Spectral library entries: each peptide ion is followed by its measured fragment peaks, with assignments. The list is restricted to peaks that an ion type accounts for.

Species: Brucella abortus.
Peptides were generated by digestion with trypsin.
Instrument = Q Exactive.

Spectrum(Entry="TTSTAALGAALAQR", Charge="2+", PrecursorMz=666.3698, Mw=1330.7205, mz_values=[173.092, 175.111, 185.093, 200.104, 203.103, 242.114, 260.125, 272.125, 303.175, 331.163, 373.172, 374.214, 444.207, 487.302, 515.247, 533.252, 558.336, 628.330, 629.374, 669.369, 686.396, 799.481, 870.517, 941.556, 1042.605, 1129.632], intensity_values=[1.3, 15.7, 10.9, 2.0, 9.0, 6.0, 4.0, 7.6, 3.9, 2.2, 4.8, 8.5, 2.2, 7.0, 7.2, 2.2, 15.8, 2.1, 15.6, 1.3, 100.0, 52.2, 56.5, 29.4, 15.9, 24.0], ion=["TA internal", "a2", "b2-H2O", "AQ internal", "b2", "STA-H2O internal", "STA internal", "b3-H2O", "y2", "STAA internal", "b4-H2O", "y3", "b5-H2O", "y4", "b6-H2O", "b6", "y5", "b7-H2O", "y6", "y7-NH3", "y7", "y8", "y9", "y10", "y11", "y12"])
Reliability: firm

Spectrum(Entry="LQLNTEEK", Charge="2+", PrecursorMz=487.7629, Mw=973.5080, mz_values=[129.103, 130.087, 147.113, 214.156, 216.098, 225.124, 228.135, 231.096, 242.150, 258.146, 311.170, 329.183, 387.189, 405.197, 422.213, 474.182, 506.246, 603.261, 620.290, 715.360, 716.354, 733.374, 843.430, 844.407, 861.433], intensity_values=[9.8, 3.6, 9.5, 2.6, 3.3, 22.6, 7.4, 6.1, 39.9, 13.0, 8.9, 2.7, 13.1, 4.6, 21.4, 2.7, 19.3, 7.8, 27.9, 3.7, 3.8, 100.0, 3.2, 34.0, 15.5], ion=["y1-H2O", "y1-NH3", "y1", "a2", "NT internal", "b2-NH3", "LN internal", "TE internal", "b2", "y2-H2O", "LNT-H2O internal", "LNT internal", "y3-H2O", "y3", "y7-H2O++", "NTEE internal", "y4", "y5-NH3", "y5", "y6-H2O", "y6-NH3", "y6", "y7-H2O", "y7-NH3", "y7"])
Reliability: firm